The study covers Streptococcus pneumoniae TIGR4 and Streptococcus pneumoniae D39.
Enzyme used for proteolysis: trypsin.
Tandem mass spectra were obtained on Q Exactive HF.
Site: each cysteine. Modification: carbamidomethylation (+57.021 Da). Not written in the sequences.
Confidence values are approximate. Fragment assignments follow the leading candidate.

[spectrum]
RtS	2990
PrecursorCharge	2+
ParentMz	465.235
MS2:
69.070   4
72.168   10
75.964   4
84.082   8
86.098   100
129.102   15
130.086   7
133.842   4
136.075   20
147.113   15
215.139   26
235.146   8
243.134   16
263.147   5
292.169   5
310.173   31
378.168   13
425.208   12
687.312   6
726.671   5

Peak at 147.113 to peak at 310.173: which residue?
The gap amounts to 163.060; the matching residue is tyrosine (Y) at residue mass 163.063.

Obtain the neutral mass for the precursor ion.
The neutral mass is 928.455 Da, from (m/z − 1.00728) × 2.

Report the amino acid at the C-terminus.
K, that is, lysine.

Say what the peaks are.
{"immonium K-NH3": 84.082, "immonium L/I": 86.098, "y1-H2O": 129.102, "y1-NH3": 130.086, "immonium Y": 136.075, "y1": 147.113, "a2": 215.139, "b2": 243.134, "y2": 310.173, "int. YVD": 378.168, "y3": 425.208}

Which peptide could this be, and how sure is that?
IEYVDYK 0.98

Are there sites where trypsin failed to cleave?
No, none.

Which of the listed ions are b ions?
b2.

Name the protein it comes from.
Small ribosomal subunit protein bS18 (rpsR, Q04JL0, Streptococcus pneumoniae), residues 23 to 29.